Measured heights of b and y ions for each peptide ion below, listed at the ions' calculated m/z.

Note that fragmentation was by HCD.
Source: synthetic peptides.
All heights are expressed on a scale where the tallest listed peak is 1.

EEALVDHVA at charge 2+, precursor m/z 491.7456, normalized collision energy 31
189.123 : 0.060 (y2)
259.092 : 0.400 (b2)
326.182 : 0.400 (y3)
327.184 : 0.140 (y6^2)
330.130 : 0.170 (b3)
441.209 : 0.640 (y4)
540.278 : 1.000 (y5)
653.362 : 0.350 (y6)
724.399 : 0.520 (y7)
853.441 : 0.040 (y8)

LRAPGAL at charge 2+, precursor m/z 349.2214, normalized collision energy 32
132.102 : 0.920 (y1)
203.139 : 0.090 (y2)
248.156 : 0.070 (b5^2)
270.192 : 0.210 (b2)
341.230 : 0.200 (b3)
357.213 : 0.020 (y4)
495.304 : 1.000 (b5)
566.341 : 0.840 (b6)
584.352 : 0.050 (y6)

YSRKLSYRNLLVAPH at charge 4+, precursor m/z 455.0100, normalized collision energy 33
156.077 : 0.780 (y1)
212.121 : 0.030 (y4^2)
251.103 : 0.010 (b2)
253.130 : 1.000 (y2)
324.167 : 0.200 (y3)
324.695 : 0.130 (b5^2)
325.205 : 0.040 (y6^2)
352.198 : 0.010 (b8^3)
368.211 : 0.010 (b6^2)
390.212 : 0.110 (b9^3)
390.552 : 0.070 (y10^3)
407.204 : 0.030 (b3)
423.235 : 0.190 (y4)
427.907 : 0.140 (b10^3)
428.247 : 0.090 (y11^3)
460.277 : 0.020 (y8^2)
465.602 : 0.060 (b11^3)
522.979 : 0.020 (y13^3)
527.793 : 0.030 (b8^2)
535.299 : 0.070 (b4)
536.319 : 0.040 (y5)
541.809 : 0.020 (y9^2)
551.990 : 0.220 (y14^3)
584.815 : 0.240 (b9^2)
585.325 : 0.210 (y10^2)
641.357 : 0.240 (b10^2)
641.867 : 0.160 (y11^2)
697.899 : 0.180 (b11^2)
747.433 : 0.090 (b12^2)
782.952 : 0.050 (b13^2)
783.965 : 0.010 (y13^2)